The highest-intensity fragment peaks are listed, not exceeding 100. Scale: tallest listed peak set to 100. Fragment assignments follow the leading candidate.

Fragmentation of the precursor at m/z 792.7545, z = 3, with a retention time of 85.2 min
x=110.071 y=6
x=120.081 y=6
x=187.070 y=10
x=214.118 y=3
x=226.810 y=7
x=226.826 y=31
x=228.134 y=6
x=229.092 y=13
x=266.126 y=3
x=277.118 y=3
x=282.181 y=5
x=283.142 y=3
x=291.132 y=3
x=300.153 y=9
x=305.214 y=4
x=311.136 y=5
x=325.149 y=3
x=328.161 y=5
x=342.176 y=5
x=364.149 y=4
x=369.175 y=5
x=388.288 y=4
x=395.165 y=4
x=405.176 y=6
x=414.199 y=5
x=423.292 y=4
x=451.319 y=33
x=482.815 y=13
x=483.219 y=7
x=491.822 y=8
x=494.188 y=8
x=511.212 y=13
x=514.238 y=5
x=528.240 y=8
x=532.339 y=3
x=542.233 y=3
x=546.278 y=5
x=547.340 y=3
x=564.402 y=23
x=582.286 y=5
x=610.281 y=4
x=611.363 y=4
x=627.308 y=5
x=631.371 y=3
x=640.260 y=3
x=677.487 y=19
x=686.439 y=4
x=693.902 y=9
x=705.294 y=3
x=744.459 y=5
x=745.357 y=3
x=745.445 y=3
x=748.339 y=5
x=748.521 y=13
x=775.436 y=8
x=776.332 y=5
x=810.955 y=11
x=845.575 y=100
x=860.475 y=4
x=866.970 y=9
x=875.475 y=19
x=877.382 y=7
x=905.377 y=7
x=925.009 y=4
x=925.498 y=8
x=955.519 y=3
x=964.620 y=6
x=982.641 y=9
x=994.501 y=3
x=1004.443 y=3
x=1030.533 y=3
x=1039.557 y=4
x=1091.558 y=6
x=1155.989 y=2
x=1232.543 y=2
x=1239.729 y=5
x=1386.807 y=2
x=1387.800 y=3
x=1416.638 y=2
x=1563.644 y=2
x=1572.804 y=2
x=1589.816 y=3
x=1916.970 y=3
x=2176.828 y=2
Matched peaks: y1 +K[TMTpro] at 451.319, y2 +L at 564.402, y3 +L at 677.487, y4 +A at 748.521, y5 +P at 845.575, y5 2+ at 423.292, y6 +H at 982.641, y6 2+ at 491.822, y8 +EQ at 1239.729, y9 +F at 1386.807, y9 2+ at 693.902, y10 2+ +Y at 775.436, y11 2+ +A at 810.955, y12 2+ +E at 875.475, y13 2+ +V at 925.009, b2 +DA at 187.070, b3 +I at 300.153, b4 +N at 414.199, b5 +N at 528.240, b6 +V at 627.308, y7-NH3 2+ at 547.340, y8-H2O 2+ at 611.363, y12-NH3 2+ at 866.970, y15-NH3 2+ at 1030.533, b5-NH3 at 511.212, b6-NH3 at 610.281, NV internal at 214.118, IN internal at 228.134, NN internal at 229.092, QH internal at 266.126, FE internal at 277.118, PAL internal at 282.181, YF-CO internal at 283.142, YF internal at 311.136, NNV internal at 328.161, INN internal at 342.176, EAY internal at 364.149, EQH internal at 395.165, FEQ internal at 405.176, FEQH internal at 542.233, immonium H at 110.071, immonium F at 120.081, tag ion at 305.214, y9 iso1 at 1387.800
Interpretation: DAINNVEAYFEQHPALLK[TMTpro]
Confidence: 99%
Modified residues: a TMTpro tag on K18; Formula: C102[13C]7H167N25[15N]2O32; Precursor error: -1.2 ppm; Matched intensity: 68%; Bonds covered: 15 of 17; Neutral mass: 2375.242 Da; Stretches of unproven order: D1-A2, E11-Q12

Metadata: The protease here was trypsin. The peptides were measured on Orbitrap Fusion Lumos.